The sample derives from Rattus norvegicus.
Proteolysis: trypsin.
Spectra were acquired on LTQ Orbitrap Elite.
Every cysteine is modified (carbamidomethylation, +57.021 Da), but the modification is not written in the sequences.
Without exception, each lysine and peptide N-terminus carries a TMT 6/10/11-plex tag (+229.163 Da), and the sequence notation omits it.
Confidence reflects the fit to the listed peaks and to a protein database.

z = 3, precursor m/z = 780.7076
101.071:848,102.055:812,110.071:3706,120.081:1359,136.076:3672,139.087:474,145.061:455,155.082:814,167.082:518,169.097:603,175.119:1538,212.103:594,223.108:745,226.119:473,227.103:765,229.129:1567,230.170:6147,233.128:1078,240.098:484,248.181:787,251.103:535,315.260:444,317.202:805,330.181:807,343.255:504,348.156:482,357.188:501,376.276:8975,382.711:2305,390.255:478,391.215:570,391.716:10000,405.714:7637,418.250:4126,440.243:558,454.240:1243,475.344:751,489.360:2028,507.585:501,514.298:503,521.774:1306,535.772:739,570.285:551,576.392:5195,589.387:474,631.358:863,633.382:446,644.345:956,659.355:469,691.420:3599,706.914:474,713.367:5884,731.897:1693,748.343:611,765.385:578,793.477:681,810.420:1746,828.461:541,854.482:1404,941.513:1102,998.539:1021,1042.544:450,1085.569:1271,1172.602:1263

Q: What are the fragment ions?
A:
376.276	y1
489.360	y2
576.392	y3
691.420	y4
854.482	y5
941.513	y6
998.539	y7
1085.569	y8
1172.602	y9
765.385	y12(2+)
317.202	b1
418.250	b2
644.345	b4
713.367	b5-H3PO4
810.420	b6-H3PO4
390.255	a2
145.061	SG internal
223.108	YS-CO internal
227.103	PE internal
251.103	YS internal
348.156	PYS internal
102.055	Imm-E
136.076	Imm-Y
230.170	cleaved tag

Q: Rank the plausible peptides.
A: STPES[Phospho]PPYSSGSYDSIK (confidence 99%)

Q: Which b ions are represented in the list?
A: b1, b2 and b4.